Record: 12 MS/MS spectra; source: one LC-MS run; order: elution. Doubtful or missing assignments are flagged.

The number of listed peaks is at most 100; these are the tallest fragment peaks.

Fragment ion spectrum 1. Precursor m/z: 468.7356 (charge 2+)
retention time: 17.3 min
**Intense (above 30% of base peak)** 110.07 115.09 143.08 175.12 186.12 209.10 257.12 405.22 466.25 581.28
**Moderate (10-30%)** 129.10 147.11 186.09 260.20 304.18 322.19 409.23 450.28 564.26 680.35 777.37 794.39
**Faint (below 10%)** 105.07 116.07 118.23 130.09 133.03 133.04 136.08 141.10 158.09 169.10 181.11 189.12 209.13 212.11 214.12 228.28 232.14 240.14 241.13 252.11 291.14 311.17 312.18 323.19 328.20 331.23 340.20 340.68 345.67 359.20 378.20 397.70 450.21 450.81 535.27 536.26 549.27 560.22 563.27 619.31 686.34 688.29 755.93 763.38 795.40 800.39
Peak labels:
immonium H 110.07
a2 115.09
b2 143.08
y1-NH3 158.09
y1 175.12
int. AN 186.09
int. NV-CO 186.12
int. NV 214.12
b3 257.12
y5++ 291.14
y2 312.18
y6++ 340.68
y7++ 397.70
y3 409.23
y4 466.25
y5-NH3 564.26
y5 581.28
y6 680.35
y7-NH3 777.37
y7 794.39
Best candidate: AANVN[Deamidated]GPHR
Confidence in the match: 99%
Also possible: none

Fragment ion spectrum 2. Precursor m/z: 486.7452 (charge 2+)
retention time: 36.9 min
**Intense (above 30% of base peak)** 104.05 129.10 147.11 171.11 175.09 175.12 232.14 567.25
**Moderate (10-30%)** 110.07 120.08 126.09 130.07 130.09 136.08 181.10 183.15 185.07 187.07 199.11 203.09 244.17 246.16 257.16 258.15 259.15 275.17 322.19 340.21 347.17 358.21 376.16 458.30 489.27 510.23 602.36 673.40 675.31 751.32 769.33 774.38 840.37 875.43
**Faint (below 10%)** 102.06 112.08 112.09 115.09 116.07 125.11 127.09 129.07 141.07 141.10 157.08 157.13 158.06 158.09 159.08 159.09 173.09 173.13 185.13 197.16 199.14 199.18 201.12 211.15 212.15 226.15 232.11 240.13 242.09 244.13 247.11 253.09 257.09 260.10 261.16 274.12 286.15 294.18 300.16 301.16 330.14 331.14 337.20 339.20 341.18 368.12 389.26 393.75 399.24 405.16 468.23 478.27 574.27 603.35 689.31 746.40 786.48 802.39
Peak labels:
immonium E 102.06
immonium M 104.05
y1-H2O 129.10
y1-NH3 130.09
y1 147.11
a2 171.11
b2-H2O 181.10
b2 199.11
y2-H2O 226.15
y2 244.17
y3-NH3 341.18
y3 358.21
y6 675.31
y7 774.38
y8 875.43
Best candidate: PTVGEMNPK
Confidence in the match: 99%
Also possible: none

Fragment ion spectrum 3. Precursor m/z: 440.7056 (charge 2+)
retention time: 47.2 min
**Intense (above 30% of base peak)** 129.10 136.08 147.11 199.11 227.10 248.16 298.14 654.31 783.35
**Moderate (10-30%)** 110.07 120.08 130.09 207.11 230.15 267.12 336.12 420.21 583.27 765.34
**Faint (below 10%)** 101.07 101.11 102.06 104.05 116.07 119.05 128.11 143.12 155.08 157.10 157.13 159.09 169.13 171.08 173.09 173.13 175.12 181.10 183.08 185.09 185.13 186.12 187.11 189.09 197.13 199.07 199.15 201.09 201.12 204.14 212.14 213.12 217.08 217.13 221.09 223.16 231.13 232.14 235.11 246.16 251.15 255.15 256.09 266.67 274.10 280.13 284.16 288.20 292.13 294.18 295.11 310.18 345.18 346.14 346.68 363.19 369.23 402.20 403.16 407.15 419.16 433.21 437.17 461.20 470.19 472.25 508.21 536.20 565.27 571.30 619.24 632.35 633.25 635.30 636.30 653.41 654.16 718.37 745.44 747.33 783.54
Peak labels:
immonium K 101.11
immonium E 102.06
y1-H2O 129.10
y1-NH3 130.09
immonium Y 136.08
y1 147.11
int. EA-CO 173.09
int. EA-H2O 183.08
int. DT-CO 189.09
int. DT-H2O 199.07
a2 199.11
int. EA 201.09
int. AY-CO 207.11
int. DT 217.08
int. YG 221.09
b2 227.10
y2-H2O 230.15
y2-NH3 231.13
int. AY 235.11
y2 248.16
int. GDT-H2O 256.09
int. GDT 274.10
b3-H2O 280.13
int. AYG 292.13
b3 298.14
int. YGD 336.12
y3 363.19
y4-H2O 402.20
int. AYGD 407.15
y4 420.21
a4 433.21
int. YGDT 437.17
b4 461.20
y5-H2O 565.27
y5 583.27
b6 633.25
y6-H2O 636.30
y6 654.31
y7-H2O 765.34
y7 783.35
Best candidate: PEAYGDTK
Confidence in the match: 99%
Also possible: none

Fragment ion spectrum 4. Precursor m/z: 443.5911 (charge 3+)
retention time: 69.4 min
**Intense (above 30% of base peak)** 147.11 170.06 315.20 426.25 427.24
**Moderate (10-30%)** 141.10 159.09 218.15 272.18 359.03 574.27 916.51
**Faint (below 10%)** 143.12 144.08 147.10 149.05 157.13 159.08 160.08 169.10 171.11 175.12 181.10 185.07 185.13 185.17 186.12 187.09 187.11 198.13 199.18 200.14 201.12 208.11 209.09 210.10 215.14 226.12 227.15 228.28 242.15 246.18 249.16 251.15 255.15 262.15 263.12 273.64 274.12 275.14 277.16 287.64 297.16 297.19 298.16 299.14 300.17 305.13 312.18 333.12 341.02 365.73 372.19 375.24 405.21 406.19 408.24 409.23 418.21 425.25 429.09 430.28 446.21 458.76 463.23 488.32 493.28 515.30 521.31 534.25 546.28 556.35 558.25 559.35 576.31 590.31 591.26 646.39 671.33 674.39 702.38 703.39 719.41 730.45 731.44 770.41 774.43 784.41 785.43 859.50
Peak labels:
y1 147.11
immonium W 159.09
y2 246.18
a2 272.18
b2 300.17
y6++ 365.73
y8++ 458.76
y9++ 515.30
y6 730.45
y7 859.50
y8 916.51
Best candidate: LWIGEGK[Carbamidomethyl]EIVK
Confidence in the match: 35%
Also possible: none

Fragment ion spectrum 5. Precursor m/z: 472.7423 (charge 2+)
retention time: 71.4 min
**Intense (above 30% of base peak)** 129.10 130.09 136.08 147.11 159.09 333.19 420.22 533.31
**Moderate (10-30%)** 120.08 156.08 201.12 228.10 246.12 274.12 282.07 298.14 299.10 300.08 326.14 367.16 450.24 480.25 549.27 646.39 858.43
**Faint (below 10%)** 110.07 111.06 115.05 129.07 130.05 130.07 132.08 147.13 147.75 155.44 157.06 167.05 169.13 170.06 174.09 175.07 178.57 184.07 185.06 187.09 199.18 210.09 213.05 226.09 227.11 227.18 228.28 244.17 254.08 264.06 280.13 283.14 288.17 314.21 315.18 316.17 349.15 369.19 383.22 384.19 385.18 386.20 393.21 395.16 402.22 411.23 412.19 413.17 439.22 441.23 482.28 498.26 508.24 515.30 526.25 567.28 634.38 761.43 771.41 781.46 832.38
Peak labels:
y1-H2O 129.10
y1-NH3 130.09
y1 147.11
a2 156.08
int. S[Dehydrated]D-CO 157.06
immonium W 159.09
b2-NH3 167.05
b2 184.07
int. S[Dehydrated]D 185.06
int. LI-CO 199.18
int. IS 201.12
int. LI 227.18
int. SW-CO 246.12
int. SW 274.12
int. S[Dehydrated]DL-H2O 280.13
b3-NH3 282.07
int. S[Dehydrated]DL 298.14
b3 299.10
int. LIS 314.21
y2-H2O 315.18
y2-NH3 316.17
y2 333.19
a4 384.19
b4-NH3 395.16
y3-H2O 402.22
int. S[Dehydrated]DLI 411.23
b4 412.19
y3 420.22
b5-NH3 508.24
y4-H2O 515.30
y4 533.31
y5 646.39
y6 761.43
Best candidate: NS[Dehydrated]DLISWK
Confidence in the match: 85%
Also possible: none

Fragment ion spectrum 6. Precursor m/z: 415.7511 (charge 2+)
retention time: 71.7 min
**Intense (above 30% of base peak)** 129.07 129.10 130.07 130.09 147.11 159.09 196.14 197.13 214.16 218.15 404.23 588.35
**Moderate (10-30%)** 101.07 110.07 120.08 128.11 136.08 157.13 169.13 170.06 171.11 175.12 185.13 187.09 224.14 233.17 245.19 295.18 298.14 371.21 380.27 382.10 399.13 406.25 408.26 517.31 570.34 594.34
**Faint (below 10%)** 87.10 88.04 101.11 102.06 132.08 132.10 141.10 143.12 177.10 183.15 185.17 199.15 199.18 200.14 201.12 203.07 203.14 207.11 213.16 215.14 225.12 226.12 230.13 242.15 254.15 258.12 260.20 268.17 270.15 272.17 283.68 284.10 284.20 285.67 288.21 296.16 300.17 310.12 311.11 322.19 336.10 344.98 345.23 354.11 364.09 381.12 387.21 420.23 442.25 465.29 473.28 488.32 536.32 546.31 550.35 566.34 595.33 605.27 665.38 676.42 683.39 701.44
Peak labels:
a1 101.07
immonium K 101.11
y1-H2O 129.10
y1-NH3 130.09
y1 147.11
int. IA-CO 157.13
immonium W 159.09
int. IA 185.13
y2-H2O 200.14
y2-NH3 201.12
a2 214.16
y2 218.15
b2-H2O 224.14
b2-NH3 225.12
int. WA-CO 230.13
b2 242.15
int. WA 258.12
int. LW-CO 272.17
b3-H2O 295.18
b3-NH3 296.16
int. LW 300.17
int. ALW 371.21
y3-NH3 387.21
y3 404.23
precursor-H2O++ 406.25
b4-H2O 408.26
int. ALWA 442.25
y4 517.31
y5 588.35
b5-H2O 594.34
b6-H2O 665.38
b6 683.39
y6 701.44
Best candidate: QIALWAK picked at isotope +1
Confidence in the match: 99%
Also possible: none

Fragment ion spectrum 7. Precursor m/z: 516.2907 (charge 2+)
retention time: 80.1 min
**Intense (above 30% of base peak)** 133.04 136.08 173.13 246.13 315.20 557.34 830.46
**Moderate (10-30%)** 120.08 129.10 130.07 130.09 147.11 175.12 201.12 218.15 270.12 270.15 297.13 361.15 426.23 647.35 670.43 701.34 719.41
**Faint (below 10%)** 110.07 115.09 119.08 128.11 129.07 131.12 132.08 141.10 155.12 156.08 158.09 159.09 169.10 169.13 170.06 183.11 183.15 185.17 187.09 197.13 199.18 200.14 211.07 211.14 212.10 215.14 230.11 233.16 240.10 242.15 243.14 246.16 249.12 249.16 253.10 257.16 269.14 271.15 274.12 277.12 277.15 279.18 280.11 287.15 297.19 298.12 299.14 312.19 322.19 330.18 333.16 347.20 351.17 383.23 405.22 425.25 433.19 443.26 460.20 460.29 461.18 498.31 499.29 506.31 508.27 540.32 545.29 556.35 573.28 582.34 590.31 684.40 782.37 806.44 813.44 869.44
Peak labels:
immonium C(cam) 133.04
y1-NH3 158.09
a2 173.13
y1 175.12
b2-H2O 183.11
b2 201.12
y2 246.16
y5++ 279.18
int. PIT 312.19
y3-NH3 330.18
a3 333.16
y3 347.20
b3 361.15
int. PITA 383.23
y4-NH3 443.26
y4 460.29
y5-NH3 540.32
y5 557.34
y6 670.43
y7 830.46
Best candidate: SIC[Carbamidomethyl]LPITAR picked at isotope +1
Confidence in the match: 99%
Also possible: none

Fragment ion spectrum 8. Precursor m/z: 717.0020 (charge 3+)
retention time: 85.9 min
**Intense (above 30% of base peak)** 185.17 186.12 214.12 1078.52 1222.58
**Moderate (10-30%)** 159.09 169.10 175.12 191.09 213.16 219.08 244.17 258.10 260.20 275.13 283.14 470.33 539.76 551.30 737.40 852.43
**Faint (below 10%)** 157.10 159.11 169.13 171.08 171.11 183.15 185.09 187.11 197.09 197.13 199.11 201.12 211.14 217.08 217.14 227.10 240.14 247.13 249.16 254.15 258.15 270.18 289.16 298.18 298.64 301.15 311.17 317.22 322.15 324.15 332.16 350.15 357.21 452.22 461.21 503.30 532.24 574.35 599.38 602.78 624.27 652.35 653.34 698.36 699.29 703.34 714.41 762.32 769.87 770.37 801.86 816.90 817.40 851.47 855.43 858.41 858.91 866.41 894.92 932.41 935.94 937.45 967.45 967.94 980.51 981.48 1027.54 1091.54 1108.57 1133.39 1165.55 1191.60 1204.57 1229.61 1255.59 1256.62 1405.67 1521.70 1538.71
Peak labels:
a2 186.12
b2-NH3 197.09
b2 214.12
y2 260.20
b3-H2O 283.14
b3 301.15
int. SML 332.16
int. MLSE 461.21
y4 470.33
y5 599.38
y6 714.41
y13-CH4SO++ 769.87
y13-CH4SO++ isotope 770.37
y13++ 801.86
y7 851.47
y14++ 858.41
y14++ isotope 858.91
y16++ 967.45
y16++ isotope 967.94
y8 980.51
y9-NH3 1091.54
y9 1108.57
y10 1255.59
Best candidate: NVSMLSEMM[Oxidation]QEHDEPILK picked at isotope +2
Confidence in the match: 75%
Also possible: NVSMLSEM[Oxidation]MQEHDEPILK picked at isotope +2 - 20%

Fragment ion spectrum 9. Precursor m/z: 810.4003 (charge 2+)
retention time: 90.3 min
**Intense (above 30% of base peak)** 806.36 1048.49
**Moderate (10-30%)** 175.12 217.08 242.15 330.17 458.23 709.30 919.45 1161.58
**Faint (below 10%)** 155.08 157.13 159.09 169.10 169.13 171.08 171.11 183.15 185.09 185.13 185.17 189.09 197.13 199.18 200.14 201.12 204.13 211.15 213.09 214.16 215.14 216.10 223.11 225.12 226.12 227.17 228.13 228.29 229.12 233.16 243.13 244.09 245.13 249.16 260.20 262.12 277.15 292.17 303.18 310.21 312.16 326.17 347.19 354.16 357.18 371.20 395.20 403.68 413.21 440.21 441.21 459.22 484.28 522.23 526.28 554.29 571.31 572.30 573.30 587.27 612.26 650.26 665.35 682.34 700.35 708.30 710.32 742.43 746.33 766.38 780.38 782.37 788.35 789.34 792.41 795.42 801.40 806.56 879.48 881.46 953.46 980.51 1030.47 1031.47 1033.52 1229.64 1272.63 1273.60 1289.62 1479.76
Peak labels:
int. PG 155.08
y1 175.12
int. LP-CO 183.15
a2 189.09
int. DL-CO 201.12
int. LP 211.15
int. LQ-CO 214.16
int. IE-CO 215.14
b2 217.08
int. IE-H2O 225.12
int. DL 229.12
int. LQ 242.15
int. IE 243.13
b3-H2O 312.16
b3 330.17
int. DLQ 357.18
int. QIE 371.20
y3 395.20
y7++ 403.68
b4-H2O 440.21
b4 458.23
int. LQIE 484.28
b5-NH3 554.29
b5 571.31
y5 612.26
b6-H2O 682.34
b6 700.35
y6 709.30
y7-NH3 789.34
b7-H2O 795.42
y7 806.36
y8 919.45
y9-H2O 1030.47
y9-NH3 1031.47
y9 1048.49
y10 1161.58
y11 1289.62
Best candidate: TDLQIELPPGC[Carbamidomethyl]YGR picked at isotope +1
Confidence in the match: 99%
Also possible: none

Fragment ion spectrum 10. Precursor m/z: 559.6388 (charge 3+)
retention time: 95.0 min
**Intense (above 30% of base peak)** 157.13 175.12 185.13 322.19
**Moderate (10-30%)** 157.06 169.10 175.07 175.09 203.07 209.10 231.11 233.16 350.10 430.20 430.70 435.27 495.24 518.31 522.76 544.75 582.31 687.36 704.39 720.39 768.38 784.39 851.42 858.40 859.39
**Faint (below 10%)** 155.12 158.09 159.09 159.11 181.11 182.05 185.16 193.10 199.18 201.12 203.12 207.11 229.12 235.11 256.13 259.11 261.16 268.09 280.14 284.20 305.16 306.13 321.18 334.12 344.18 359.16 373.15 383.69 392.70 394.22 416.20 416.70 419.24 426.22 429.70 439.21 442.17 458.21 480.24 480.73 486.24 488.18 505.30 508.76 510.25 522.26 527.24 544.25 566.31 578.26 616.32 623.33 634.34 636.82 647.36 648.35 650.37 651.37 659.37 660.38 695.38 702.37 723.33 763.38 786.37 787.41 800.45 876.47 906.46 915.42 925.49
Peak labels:
y3 321.18
b6++ 344.18
y5 505.30
b5 616.32
y6 634.34
a6 659.37
b6 687.36
y7 763.38
b7 800.45
y8 876.47
Best candidate: ARPYQAILEEIASSK picked at isotope +1
Confidence in the match: 80%
Also possible: none

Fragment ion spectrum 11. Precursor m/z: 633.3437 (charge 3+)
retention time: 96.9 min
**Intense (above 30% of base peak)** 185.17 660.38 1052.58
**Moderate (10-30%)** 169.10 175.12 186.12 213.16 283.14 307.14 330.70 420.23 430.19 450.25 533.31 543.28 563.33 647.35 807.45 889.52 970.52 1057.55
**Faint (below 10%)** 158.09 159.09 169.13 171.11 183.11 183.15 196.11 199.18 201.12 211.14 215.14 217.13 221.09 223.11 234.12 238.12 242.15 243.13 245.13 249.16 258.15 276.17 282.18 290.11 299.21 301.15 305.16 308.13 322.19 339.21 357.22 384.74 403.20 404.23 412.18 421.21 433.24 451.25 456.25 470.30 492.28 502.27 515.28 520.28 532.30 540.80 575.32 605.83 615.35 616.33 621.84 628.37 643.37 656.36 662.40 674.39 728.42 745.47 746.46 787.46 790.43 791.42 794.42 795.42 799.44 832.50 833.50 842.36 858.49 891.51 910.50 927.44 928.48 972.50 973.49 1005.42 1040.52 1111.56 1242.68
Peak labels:
y1-NH3 158.09
b2 171.11
y1 175.12
y4-NH3++ 223.11
b3 242.15
y2 276.17
b6-H2O++ 305.16
y5 575.32
y6 674.39
y7 787.46
b9 927.44
b10 1040.52
b11 1111.56
Best candidate: VAAFTHANN[Deamidated]IALVIADTR
Confidence in the match: 50%
Also possible: VAAFTHAN[Deamidated]NIALVIADTR - 30%

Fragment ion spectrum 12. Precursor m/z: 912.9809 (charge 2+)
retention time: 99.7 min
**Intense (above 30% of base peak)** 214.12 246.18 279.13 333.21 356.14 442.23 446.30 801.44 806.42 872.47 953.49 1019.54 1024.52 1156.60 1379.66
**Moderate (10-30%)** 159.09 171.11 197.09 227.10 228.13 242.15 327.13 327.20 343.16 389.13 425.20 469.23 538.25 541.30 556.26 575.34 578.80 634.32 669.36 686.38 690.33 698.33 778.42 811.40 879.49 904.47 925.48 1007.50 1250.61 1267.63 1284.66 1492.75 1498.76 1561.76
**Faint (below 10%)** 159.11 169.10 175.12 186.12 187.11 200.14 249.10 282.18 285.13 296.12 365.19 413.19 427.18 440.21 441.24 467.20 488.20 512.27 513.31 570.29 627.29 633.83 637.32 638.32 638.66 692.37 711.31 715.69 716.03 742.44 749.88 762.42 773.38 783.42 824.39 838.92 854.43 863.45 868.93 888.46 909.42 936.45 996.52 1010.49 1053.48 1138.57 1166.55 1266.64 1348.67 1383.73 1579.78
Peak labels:
int. SV-CO 159.11
int. AP 169.10
a2 186.12
int. SV 187.11
b2-NH3 197.09
int. NL-CO 200.14
b2 214.12
int. PE 227.10
int. NL 228.13
y2 246.18
int. HF 285.13
b3 327.20
y3 333.21
int. NLD 343.16
int. VQH 365.19
int. QHF 413.19
b4-NH3 425.20
int. APEE 427.18
b4 442.23
y4 446.30
int. PEEI 469.23
a5 513.31
b5 541.30
int. PEEIS 556.26
y10-NH3++ 570.29
y5 575.34
y10++ 578.80
y11-H2O++ 633.83
y11-NH3++ 634.32
b6 669.36
b12++ 690.33
y12++ 692.37
y13++ 749.88
a7 778.42
y7 801.44
b7 806.42
y15++ 863.45
y8 872.47
precursor-NH3++ 904.47
b8 953.49
a9 996.52
b9-NH3 1007.50
y9 1019.54
b9 1024.52
y10 1156.60
b11 1250.61
y11-H2O 1266.64
y11-NH3 1267.63
y11 1284.66
b12 1379.66
y12 1383.73
b13 1492.75
y13 1498.76
b14-H2O 1561.76
b14 1579.78
Best candidate: VNLDVQHFAPEEISVK
Confidence in the match: 99%
Also possible: none

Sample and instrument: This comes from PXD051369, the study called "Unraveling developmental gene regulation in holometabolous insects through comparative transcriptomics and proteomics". Species sampled: Bombyx mori. Experimental condition: material: whole animal; time: egg, freshly laid (white); stage: egg. The peptides come from proteins digested with trypsin. Data were collected with HCD fragmentation on Orbitrap Exploris 480.